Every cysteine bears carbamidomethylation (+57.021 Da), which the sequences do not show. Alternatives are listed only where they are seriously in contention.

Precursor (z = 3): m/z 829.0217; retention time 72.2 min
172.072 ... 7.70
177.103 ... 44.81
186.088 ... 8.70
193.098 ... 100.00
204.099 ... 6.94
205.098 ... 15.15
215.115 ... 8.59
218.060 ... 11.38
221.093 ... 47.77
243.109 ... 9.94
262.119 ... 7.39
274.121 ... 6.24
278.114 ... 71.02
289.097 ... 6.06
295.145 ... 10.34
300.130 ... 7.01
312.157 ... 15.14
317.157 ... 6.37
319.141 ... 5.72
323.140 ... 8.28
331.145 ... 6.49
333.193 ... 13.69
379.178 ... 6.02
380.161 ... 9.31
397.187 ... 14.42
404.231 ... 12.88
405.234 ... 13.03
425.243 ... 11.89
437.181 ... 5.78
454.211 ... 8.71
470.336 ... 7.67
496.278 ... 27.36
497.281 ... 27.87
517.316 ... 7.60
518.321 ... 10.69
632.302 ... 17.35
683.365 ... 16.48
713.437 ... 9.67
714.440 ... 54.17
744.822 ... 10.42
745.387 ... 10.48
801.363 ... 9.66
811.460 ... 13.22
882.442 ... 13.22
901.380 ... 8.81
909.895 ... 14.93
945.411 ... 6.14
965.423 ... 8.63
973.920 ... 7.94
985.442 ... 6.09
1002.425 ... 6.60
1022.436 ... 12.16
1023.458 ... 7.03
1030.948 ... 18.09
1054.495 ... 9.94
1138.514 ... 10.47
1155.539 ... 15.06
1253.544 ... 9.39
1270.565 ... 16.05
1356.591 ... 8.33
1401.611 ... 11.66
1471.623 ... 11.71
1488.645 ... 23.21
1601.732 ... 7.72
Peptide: GYGFGGGAGCLSMDTGDHLKGENAGG 0.99
Elemental formula: C102H153N31O38S2 | Calculated mass: 2484.0434 Da | Mass error: -0.1 ppm | Share of listed intensity explained: 65% | Cleavages seen: 17 of 25 | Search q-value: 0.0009 | Protein match: Muscle LIM protein (692826, Q2F677) | Protein positions: 71-96 | Taxon: Bombyx mori | Neutral mass: 2484.043 Da | Cleavage: one end was not made by the enzyme
What each peak is:
mz,ion
172.072,int GGG
177.103,int GF-CO
186.088,y3-H2O
193.098,a2
204.099,y3
205.098,int GF
218.060,int GC
221.093,b2
243.109,int NAG
262.119,int GFG
274.121,int CL
278.114,b3
289.097,int AGC
300.130,y4-H2O
319.141,int GFGG
331.145,int GCL
632.302,y7
744.822,y15(2+)
745.387,y8
801.363,y16(2+)
882.442,y9
901.380,y18-NH3(2+)
909.895,y18(2+)
945.411,y19(2+)
965.423,y20-NH3(2+)
973.920,y20(2+)
1002.425,y21(2+)
1022.436,y22-NH3(2+)
1030.948,y22(2+)
1054.495,y11
1138.514,y12-NH3
1155.539,y12
1253.544,y13-NH3
1270.565,y13
1401.611,y14
1471.623,y15-NH3
1488.645,y15
1601.732,y16

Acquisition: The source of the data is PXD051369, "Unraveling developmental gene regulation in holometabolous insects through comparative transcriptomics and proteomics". The analysed material came from Bombyx mori. The sample: material: whole animal; time: pupa, day 3 post-pupation; stage: pupa. Proteolysis: trypsin. Peptides were fragmented with HCD and the spectra were recorded on Orbitrap Exploris 480.